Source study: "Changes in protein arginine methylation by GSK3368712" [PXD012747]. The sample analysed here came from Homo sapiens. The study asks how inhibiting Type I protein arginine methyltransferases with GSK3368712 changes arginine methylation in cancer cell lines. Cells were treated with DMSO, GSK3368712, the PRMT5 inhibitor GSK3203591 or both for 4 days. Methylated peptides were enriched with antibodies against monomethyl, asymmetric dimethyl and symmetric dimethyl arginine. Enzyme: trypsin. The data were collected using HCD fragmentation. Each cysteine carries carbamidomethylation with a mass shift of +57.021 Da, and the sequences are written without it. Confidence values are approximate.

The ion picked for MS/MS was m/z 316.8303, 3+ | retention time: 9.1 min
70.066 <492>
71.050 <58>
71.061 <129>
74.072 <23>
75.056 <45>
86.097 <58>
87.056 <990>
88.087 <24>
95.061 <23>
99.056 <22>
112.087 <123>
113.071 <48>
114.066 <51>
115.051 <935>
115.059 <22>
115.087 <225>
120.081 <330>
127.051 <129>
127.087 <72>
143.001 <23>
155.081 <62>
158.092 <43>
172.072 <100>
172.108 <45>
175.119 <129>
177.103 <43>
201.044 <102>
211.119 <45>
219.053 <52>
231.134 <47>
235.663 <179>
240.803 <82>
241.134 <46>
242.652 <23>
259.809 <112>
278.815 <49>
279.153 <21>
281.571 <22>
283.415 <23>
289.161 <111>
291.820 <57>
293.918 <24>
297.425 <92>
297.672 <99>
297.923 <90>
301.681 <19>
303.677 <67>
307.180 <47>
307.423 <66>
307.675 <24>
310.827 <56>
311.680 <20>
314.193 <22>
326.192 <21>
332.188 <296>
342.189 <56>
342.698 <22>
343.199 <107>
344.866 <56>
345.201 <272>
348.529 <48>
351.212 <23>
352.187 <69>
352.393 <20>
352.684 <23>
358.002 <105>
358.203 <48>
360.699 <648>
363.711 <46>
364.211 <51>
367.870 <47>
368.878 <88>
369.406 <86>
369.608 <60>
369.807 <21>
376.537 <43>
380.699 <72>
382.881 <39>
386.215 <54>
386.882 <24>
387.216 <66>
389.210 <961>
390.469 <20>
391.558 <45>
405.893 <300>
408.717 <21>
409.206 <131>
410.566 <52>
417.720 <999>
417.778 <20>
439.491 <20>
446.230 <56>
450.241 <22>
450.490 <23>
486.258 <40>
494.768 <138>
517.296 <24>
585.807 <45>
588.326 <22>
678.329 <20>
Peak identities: [(87.056, "a2"), (112.087, "imm(R-NH3)"), (115.051, "b2"), (120.081, "imm(F)"), (158.092, "y1-NH3"), (172.072, "b3"), (175.119, "y1"), (259.809, "y8+++"), (278.815, "y9+++"), (289.161, "y3"), (303.677, "y5++"), (310.827, "prec-H2O+++"), (332.188, "y6++"), (352.187, "y7-NH3++"), (360.699, "y7++"), (380.699, "y8-NH3++"), (389.210, "y8++"), (409.206, "y9-NH3++"), (417.720, "y9++"), (446.230, "y10++")]
Rank 1: GGGGGGFR[Methyl]GGR
Estimated probability: 0.99
PTMs: methylation on R8
Chemical formula: C38H61N17O12
Error: +0.5 ppm
Share of listed intensity explained: 55%
Source protein: H/ACA ribonucleoprotein complex subunit 1 (GAR1, Q9NY12)
Position in protein: 198-208
Organism: Homo sapiens
Measured neutral mass: 947.469 Da